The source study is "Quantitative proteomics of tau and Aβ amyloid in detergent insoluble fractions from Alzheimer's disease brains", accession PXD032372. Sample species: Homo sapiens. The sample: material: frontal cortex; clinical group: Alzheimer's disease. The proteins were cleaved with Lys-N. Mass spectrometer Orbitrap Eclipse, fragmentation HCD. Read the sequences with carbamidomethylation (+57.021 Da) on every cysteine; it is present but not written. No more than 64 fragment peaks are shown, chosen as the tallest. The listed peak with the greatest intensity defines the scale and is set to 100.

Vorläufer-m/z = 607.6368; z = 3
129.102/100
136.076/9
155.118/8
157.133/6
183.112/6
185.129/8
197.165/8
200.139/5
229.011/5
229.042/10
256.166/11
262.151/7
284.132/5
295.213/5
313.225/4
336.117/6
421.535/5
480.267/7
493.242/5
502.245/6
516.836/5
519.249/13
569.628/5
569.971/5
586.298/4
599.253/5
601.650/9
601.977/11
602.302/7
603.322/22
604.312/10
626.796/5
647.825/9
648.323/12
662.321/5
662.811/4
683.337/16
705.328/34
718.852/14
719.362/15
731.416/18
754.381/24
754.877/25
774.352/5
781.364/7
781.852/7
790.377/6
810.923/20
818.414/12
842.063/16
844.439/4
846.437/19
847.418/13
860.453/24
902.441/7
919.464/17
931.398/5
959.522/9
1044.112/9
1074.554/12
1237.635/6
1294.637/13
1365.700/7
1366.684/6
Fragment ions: 262.151 = y2 +SR, 519.249 = y4 +QE, 705.328 = y5 +W, 818.414 = y6 +I, 919.464 = y7 +T, 790.377 = y12++, 774.352 = b6, 902.441 = b7 +K, 502.245 = b8++ +T, 781.364 = y12-H2O++, 781.852 = y12-NH3++, 493.242 = b8-H2O++
ID: KLQEDCKTIWQESR - 99%
Modifications: only the fixed ones; Error: -0.1 ppm; Organism: Homo sapiens; Neutral mass: 1819.889 Da
Probably co-isolated: KALAAAGYDVEKNNSRI, charge 3, m/z 607.33; its peaks: 200.139 = b2, 313.225 = b3, 603.322 = y5, 731.416 = y6, 860.453 = y7, 959.522 = y8, 1074.554 = y9, 1294.637 = y11